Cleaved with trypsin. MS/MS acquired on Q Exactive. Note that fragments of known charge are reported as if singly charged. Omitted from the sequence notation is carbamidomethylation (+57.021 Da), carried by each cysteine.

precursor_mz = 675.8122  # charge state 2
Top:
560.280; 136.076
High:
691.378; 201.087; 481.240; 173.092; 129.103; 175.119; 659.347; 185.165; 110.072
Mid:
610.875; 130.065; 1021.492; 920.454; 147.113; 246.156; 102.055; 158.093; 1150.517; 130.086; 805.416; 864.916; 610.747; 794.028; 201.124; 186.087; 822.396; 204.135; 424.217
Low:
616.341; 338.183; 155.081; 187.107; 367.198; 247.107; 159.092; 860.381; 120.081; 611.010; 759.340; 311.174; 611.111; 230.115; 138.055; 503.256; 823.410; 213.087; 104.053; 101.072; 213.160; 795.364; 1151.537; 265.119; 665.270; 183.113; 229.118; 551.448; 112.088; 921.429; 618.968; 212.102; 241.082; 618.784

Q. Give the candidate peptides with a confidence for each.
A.
#1 AEETDNPLGGYGK: firm

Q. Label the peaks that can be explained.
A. 147.113 (y1) | 204.135 (y2) | 367.198 (y3) | 424.217 (y4) | 481.240 (y5) | 691.378 (y7) | 805.416 (y8) | 920.454 (y9) | 1021.492 (y10) | 201.087 (b2) | 129.103 (y1-H2O) | 130.086 (y1-NH3) | 187.107 (y2-NH3) | 173.092 (a2) | 212.102 (int. NP) | 102.055 (imm. E) | 136.076 (imm. Y)

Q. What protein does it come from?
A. RuvB-like helicase (Tb04.2L9.390, Q581V4), residues 143 to 155.